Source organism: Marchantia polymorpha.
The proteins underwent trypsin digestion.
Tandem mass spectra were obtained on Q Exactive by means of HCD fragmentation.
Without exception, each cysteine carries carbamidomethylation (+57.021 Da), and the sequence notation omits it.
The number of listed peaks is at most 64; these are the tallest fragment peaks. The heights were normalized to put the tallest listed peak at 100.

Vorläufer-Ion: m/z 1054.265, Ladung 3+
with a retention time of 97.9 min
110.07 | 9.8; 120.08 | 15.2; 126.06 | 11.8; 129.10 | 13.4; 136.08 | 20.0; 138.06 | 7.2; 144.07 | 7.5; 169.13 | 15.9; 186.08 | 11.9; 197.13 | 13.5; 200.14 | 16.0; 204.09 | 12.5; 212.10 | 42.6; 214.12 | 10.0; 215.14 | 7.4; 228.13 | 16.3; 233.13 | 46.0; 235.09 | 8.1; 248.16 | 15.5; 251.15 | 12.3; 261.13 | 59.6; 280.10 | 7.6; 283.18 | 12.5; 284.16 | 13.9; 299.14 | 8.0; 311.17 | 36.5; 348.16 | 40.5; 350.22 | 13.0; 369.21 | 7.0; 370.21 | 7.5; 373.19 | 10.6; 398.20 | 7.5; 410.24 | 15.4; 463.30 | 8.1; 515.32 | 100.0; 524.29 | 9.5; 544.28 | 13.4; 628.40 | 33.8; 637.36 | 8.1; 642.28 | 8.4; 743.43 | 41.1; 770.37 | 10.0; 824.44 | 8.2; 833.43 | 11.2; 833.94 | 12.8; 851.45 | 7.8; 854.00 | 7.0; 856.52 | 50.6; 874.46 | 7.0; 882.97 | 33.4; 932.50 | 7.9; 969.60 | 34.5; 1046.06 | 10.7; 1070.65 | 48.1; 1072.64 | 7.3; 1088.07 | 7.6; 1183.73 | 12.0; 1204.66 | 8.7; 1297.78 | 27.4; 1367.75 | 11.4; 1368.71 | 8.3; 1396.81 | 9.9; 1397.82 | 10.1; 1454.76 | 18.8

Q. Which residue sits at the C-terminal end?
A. Lysine [K].

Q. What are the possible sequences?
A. M(+15.99)ISPVPIHLSIYSPNVVNLTLIDLPGLTK 0.99

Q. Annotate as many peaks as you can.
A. {"110.07": "imm(H)", "129.10": "y1-H2O", "136.08": "imm(Y)", "197.13": "b2-CH4SO", "200.14": "internal NL-CO", "212.10": "internal PN", "214.12": "internal NV", "215.14": "internal LT", "228.13": "internal NL", "233.13": "a2", "248.16": "y2", "251.15": "internal IH", "261.13": "b2", "284.16": "b3-CH4SO", "299.14": "internal SPN", "311.17": "internal PNV", "348.16": "b3", "369.21": "internal PGLT", "398.20": "internal SPNV", "410.24": "internal PNVV", "515.32": "y5", "524.29": "internal PNVVN", "544.28": "b5", "628.40": "y6", "637.36": "internal PNVVNL", "743.43": "y7", "824.44": "b15-H2O^2", "833.43": "b15^2", "833.94": "b15^2 isotope", "854.00": "y16^2", "856.52": "y8", "874.46": "b16-NH3^2", "882.97": "b16^2", "932.50": "b17^2", "969.60": "y9", "1046.06": "b19^2", "1070.65": "y10", "1088.07": "b20-NH3^2", "1183.73": "y11", "1204.66": "b11", "1297.78": "y12", "1367.75": "b12", "1396.81": "y13", "1397.82": "y13 isotope", "1454.76": "b13"}

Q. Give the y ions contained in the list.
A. y2, y5, y6, y7, y8, y9, y10, y11, y12, y13 and y16.

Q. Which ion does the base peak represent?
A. The peak at m/z 515.32 is y5: the last 5 residues (PGLTK), charge 1+.

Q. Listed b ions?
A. b2, b3, b5, b11, b12, b13, b15, b16, b17 and b19.

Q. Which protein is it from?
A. Dynamin-type G domain-containing protein (AXG93_3426s1280, A0A176VES3), residues 119 to 147; it is shared, with other genes numbering 1.